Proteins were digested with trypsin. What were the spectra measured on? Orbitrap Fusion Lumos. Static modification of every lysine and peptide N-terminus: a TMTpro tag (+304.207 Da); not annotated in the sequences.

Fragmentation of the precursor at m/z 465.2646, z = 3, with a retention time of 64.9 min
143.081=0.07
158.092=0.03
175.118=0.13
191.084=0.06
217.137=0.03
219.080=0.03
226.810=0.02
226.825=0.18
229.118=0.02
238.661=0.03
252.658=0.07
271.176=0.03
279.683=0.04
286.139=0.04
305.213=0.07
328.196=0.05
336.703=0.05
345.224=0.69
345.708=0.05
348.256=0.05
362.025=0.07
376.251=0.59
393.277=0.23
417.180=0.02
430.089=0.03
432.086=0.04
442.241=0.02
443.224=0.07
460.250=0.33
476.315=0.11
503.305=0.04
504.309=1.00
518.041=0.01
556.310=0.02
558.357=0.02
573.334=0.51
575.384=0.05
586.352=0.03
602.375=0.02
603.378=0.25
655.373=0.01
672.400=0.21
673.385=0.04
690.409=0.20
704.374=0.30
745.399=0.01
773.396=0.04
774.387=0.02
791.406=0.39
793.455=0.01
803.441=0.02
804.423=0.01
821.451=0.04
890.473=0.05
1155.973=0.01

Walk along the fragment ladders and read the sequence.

With a charge of 3+, the precursor at m/z 465.2646 amounts to 1392.772 Da as a neutral molecule.

From a start of water plus a proton (19.018), the y ions read from the C-terminal end:
y1 175.118: +156.100 = R
y3 345.224: +170.106 = a gap, perhaps A + V, or G + L/I
y4 460.250: +115.026 = D
y5 573.334: +113.084 = L/I
y6 704.374: +131.040 = M
y7 791.406: +87.032 = S
y8 890.473: +99.067 = V
Gap from the last y ion to MH+: 503.31 = a gap, perhaps A + Q, after taking off the terminal +304.21

Reading the b ions from the N-terminus, with a proton (1.007) as the start:
b1 376.251: +375.244 = A with the terminal +304.21
b2 504.309: +128.058 = Q
b3 603.378: +99.069 = V
b4 690.409: +87.031 = S
b5 821.451: +131.042 = M

Result: AQVSMLD(170.106 Da)R, incomplete where a mass is shown. Mass does not tell L from I, so L stands for either.

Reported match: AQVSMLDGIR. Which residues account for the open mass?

170.106: GI, 170.106 by calculation
Total: 1392.772 Da calculated, 1392.772 Da from the precursor.

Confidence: very high, 99%
What each peak is: 175.118 is y1, 345.224 is y3, 460.250 is y4, 573.334 is y5, 704.374 is y6, 791.406 is y7, 890.473 is y8, 376.251 is b1, 504.309 is b2, 603.378 is b3, 690.409 is b4, 821.451 is b5, 158.092 is y1-NH3, 271.176 is y2-NH3, 328.196 is y3-NH3, 442.241 is y4-H2O, 443.224 is y4-NH3, 556.310 is y5-NH3, 773.396 is y7-H2O, 774.387 is y7-NH3, 586.352 is b3-NH3, 672.400 is b4-H2O, 673.385 is b4-NH3, 803.441 is b5-H2O, 804.423 is b5-NH3, 348.256 is a1, 476.315 is a2, 575.384 is a3, 793.455 is a5, 191.084 is internal-SM-CO, 219.080 is internal-SM, 229.118 is internal-LD, 286.139 is internal-LDG, 417.180 is internal-MLDG, 305.213 is cleaved tag